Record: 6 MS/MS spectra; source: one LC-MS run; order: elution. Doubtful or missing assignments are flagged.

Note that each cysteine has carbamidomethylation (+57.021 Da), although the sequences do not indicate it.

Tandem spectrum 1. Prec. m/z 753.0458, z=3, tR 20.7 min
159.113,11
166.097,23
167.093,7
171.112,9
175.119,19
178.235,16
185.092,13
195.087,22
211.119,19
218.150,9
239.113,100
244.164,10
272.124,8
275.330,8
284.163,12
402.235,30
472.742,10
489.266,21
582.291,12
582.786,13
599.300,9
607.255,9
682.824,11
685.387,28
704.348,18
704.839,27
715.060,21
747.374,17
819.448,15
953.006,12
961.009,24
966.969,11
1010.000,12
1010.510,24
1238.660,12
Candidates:
1) HTPVSPSSKNEKLS[Phospho]PVSPSAK (confidence 0.90)
Peaks accounted for: 185.092: int. SP; 211.119: a2; 218.150: y2; 239.113: b2; 272.124: int. SPS; 284.163: int. PVS; 402.235: y4; 489.266: y5; 582.786: b11^2; 685.387: y7; 747.374: precursor-17^3; 819.448: y16-98^2

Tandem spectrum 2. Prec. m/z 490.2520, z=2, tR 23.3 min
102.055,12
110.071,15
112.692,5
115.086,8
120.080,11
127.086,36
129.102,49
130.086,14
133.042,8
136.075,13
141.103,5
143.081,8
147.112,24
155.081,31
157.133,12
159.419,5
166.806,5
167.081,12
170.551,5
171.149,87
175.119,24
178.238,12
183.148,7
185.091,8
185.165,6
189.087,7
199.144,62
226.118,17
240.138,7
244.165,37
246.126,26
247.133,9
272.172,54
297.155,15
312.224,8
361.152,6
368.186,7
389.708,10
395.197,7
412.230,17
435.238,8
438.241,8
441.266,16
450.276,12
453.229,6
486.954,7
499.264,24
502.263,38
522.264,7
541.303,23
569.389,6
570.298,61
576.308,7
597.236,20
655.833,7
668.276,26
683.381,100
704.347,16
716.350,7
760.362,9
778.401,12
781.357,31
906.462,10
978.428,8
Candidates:
1) VVLASAS[Phospho]PR (confidence 0.98)
Peaks accounted for: 171.149: a2; 175.119: y1; 199.144: b2; 272.172: y2; 312.224: b3; 412.230: y4-98; 441.266: precursor-98^2; 499.264: y5-98; 570.298: y6-98; 597.236: y5; 668.276: y6; 683.381: y7-98; 781.357: y7

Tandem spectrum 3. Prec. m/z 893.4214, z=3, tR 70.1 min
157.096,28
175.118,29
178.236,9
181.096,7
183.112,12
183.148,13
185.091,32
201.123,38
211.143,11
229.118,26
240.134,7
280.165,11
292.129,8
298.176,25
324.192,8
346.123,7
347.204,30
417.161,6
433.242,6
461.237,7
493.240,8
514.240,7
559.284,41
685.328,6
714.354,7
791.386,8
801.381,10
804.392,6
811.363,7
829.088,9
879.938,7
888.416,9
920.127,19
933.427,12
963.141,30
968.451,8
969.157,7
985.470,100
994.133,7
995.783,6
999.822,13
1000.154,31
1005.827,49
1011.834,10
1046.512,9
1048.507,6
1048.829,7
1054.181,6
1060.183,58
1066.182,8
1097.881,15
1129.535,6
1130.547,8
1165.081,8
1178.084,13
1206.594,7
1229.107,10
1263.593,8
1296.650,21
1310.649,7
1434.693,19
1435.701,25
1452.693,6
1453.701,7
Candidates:
1) EVIATEDVASLSS[Phospho]PTLPSSSLSHDR (confidence 0.60)
2) EVIAT[Phospho]EDVASLSSPTLPSSSLSHDR (confidence 0.10)
3) EVIATEDVASLS[Phospho]SPTLPSSSLSHDR (confidence 0.10)
4) EVIATEDVAS[Phospho]LSSPTLPSSSLSHDR (confidence 0.05)
These differ only in where the modification sits.
Peaks accounted for (first sequence): 175.118: y1; 201.123: a2; 229.118: b2; 280.165: int. LPS-18; 298.176: int. LPS; 324.192: b3-18; 346.123: int. TED; 417.161: int. ATED; 493.240: y9^2; 514.240: y4; 714.354: y6; 801.381: y7; 888.416: y8; 968.451: y9-17; 985.470: y9; 1296.650: y12; 1452.693: y14-98; 1453.701: y14-98+i

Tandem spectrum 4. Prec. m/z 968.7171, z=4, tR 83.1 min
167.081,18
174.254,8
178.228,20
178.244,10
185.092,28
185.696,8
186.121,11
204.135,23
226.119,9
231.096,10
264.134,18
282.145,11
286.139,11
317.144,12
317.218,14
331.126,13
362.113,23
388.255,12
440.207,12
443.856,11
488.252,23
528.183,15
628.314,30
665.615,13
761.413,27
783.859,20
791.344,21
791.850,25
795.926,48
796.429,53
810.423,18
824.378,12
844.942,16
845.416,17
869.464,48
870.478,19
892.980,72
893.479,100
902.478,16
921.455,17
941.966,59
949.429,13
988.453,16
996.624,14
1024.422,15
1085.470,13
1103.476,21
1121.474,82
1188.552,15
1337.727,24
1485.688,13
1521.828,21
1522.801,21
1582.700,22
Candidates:
1) DKVGLDLGAPPSGTTSYSQDPPS[Phospho]PSPEDERLPLALGK (confidence 0.90)
Peaks accounted for: 186.121: y4-17^2; 204.135: y2; 226.119: b2-18; 264.134: int. PPS-18; 282.145: int. PPS; 286.139: int. GLD; 317.218: y3; 331.126: int. SQD; 362.113: int. PPS[Phospho]; 388.255: y4; 628.314: y17^3; 761.413: y14^2; 795.926: y15-98^2; 796.429: y15-98^2+i; 869.464: b9; 892.980: y17-98^2; 893.479: y17-98^2+i; 941.966: y17^2; 996.624: y9; 1188.552: y21^2; 1337.727: y12; 1521.828: y14

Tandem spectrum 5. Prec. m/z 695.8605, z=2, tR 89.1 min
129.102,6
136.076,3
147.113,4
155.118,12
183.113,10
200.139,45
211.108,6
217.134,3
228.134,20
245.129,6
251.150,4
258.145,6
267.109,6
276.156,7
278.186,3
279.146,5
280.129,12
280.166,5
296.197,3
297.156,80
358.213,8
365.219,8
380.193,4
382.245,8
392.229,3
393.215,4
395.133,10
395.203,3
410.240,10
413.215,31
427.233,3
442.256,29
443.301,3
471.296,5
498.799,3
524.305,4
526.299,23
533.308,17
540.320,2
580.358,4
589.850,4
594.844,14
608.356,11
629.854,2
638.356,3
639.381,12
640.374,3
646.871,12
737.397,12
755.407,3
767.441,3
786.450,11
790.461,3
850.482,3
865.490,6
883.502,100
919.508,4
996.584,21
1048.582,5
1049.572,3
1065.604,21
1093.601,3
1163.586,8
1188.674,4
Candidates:
1) NLS[Phospho]LPFILHEK (confidence 0.99)
Peaks accounted for: 129.102: y1-18; 147.113: y1; 200.139: a2; 211.108: b2-17; 217.134: int. PF-28; 228.134: b2; 245.129: int. PF; 251.150: int. LH; 258.145: y2-18; 267.109: int. HE; 276.156: y2; 297.156: b3-98; 358.213: int. LPF; 380.193: int. LHE; 395.133: b3; 395.203: y3-18; 410.240: b4-98; 413.215: y3; 442.256: y7^2; 471.296: int. LPFI; 498.799: y8^2; 526.299: y4; 533.308: y9-98^2; 589.850: y10-98^2; 608.356: int. PFILH; 639.381: y5; 646.871: precursor-98^2; 737.397: int. PFILHE; 767.441: b7-98; 786.450: y6; 865.490: y7-18; 883.502: y7; 996.584: y8; 1065.604: y9-98; 1163.586: y9

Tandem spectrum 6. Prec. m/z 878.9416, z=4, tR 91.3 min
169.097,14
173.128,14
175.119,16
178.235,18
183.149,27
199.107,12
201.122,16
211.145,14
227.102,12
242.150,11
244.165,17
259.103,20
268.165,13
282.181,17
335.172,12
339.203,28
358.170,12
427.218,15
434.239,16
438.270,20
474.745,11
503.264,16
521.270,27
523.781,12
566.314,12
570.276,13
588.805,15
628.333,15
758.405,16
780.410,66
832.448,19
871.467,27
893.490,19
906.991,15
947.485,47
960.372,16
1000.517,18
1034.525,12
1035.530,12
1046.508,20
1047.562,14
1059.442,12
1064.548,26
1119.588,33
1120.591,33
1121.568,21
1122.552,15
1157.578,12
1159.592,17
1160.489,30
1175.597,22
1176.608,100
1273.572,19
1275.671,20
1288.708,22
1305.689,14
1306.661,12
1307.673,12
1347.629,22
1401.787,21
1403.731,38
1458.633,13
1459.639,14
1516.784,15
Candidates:
1) VS[Phospho]PPASPTLDVELGAGEAPLQGAVGPELPLGGSHGR (confidence 0.75)
2) VSPPAS[Phospho]PTLDVELGAGEAPLQGAVGPELPLGGSHGR (confidence 0.15)
These differ only in where the modification sits.
Peaks accounted for (first sequence): 169.097: b2-98; 175.119: y1; 183.149: int. PL-28; 199.107: int. PT; 211.145: int. PL; 227.102: int. PE; 242.150: int. LQ; 268.165: int. PLG; 282.181: int. APL; 339.203: int. PLQ; 427.218: int. PTLD; 434.239: b5-98; 503.264: y10-17^2; 521.270: b6-98; 570.276: y6; 588.805: y12^2; 780.410: y8; 832.448: b9-98; 871.467: y18^2; 893.490: y9; 906.991: y19^2; 947.485: b10-98; 1035.530: y22^2; 1119.588: y11; 1120.591: y24^2; 1159.592: y12-17; 1175.597: b12-98; 1176.608: y12; 1273.572: b12; 1275.671: y13; 1403.731: y15

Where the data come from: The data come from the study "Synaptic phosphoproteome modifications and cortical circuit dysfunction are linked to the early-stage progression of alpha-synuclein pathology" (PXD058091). Organism(s): Mus musculus. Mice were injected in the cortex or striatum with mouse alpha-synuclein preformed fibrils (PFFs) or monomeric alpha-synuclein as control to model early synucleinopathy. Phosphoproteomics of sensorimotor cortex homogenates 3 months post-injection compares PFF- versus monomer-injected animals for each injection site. enzyme=trypsin. Acquisition details: instrument Orbitrap Fusion Lumos, fragmentation HCD.